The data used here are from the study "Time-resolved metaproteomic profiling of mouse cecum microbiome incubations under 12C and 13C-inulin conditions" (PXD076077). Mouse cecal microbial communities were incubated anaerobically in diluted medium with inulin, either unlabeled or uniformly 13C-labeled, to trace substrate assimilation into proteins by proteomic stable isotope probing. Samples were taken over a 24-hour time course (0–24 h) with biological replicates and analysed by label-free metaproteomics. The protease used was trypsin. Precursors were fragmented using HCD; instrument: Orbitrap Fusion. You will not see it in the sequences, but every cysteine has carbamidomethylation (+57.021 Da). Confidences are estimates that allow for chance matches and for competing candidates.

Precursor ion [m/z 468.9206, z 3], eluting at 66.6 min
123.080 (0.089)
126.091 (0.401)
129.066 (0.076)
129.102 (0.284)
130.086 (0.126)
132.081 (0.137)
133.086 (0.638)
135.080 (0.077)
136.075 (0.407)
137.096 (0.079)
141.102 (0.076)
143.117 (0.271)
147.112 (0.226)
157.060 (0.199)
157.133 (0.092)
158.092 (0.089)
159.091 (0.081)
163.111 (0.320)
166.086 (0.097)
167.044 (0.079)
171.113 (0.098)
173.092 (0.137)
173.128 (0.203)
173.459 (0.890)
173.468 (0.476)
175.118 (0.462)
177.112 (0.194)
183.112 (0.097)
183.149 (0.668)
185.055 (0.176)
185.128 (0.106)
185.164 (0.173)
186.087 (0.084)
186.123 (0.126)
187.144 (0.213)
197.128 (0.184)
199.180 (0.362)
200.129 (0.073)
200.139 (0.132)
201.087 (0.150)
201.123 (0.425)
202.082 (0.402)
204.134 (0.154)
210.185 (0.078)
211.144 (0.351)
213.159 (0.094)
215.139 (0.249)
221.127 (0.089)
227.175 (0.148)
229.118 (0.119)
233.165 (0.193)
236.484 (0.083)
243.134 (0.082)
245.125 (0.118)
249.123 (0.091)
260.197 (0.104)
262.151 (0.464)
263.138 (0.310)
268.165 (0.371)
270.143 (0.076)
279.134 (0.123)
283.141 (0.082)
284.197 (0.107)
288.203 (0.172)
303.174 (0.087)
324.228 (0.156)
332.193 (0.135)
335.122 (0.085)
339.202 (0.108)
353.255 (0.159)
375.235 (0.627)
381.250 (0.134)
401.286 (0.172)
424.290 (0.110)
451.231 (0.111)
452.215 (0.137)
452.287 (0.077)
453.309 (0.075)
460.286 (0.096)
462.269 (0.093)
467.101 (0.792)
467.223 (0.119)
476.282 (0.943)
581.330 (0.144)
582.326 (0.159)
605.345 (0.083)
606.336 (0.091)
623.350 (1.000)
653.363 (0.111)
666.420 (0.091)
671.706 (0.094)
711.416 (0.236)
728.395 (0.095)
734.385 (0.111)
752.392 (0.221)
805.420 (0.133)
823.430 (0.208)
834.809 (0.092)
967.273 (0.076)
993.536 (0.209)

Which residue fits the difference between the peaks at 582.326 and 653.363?
The step is 71.037; alanine (A) has residue mass 71.037 and matches it.

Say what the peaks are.
175.12 y1 +R; 262.15 y2 +S; 375.24 y3 +L; 476.28 y4 +T; 623.35 y5 +F; 752.39 y6 +E; 823.43 y7 +A; 993.54 y9 +GL; 202.08 b2 +SN; 582.33 b6; 653.36 b7 +A; 158.09 y1-NH3; 245.13 y2-NH3; 605.35 y5-H2O; 303.17 y5-H2O^2; 734.39 y6-H2O; 805.42 y7-H2O; 185.06 b2-NH3; 451.23 b5-H2O; 452.22 b5-NH3; 268.17 internal PLG; 284.20 internal LGL; 381.25 internal PLGL; 452.29 internal PLGLA; 581.33 internal PLGLAE

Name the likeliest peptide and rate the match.
SNPLGLAEFTLSR (99%)